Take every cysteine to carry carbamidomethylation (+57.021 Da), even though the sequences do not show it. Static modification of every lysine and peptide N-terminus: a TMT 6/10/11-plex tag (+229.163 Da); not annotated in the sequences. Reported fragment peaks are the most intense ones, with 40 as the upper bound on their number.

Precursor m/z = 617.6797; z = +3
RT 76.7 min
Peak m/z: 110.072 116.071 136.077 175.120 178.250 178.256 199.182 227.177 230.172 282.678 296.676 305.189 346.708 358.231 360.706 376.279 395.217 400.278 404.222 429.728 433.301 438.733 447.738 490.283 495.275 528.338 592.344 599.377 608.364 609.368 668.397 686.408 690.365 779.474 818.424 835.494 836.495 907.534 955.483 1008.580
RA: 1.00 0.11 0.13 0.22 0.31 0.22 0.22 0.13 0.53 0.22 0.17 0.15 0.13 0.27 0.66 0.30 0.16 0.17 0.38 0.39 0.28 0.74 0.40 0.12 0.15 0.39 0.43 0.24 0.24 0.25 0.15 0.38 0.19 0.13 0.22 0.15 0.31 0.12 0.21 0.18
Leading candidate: GLQASPIHQCLLER (high)
Mods: only the fixed ones
Monoisotopic mass: 1850.0035 Da
Matched intensity: 33%
Peak annotations:
110.07,imm(H)
175.12,y1
230.17,whole tag
400.28,b2
528.34,b3
599.38,b4
668.40,b5-H2O
686.41,b5
690.37,y5
818.42,y6
955.48,y7

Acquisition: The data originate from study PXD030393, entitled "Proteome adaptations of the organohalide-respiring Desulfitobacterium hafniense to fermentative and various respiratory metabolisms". This one is from Desulfitobacterium hafniense DCB-2. Recorded for this sample: strain: DCB-2; material: cells; extract: OFF-Gel peptide fraction; fraction: 09. Digestion of the proteins employed trypsin. Instrument: Orbitrap Fusion Lumos (fragmentation by HCD).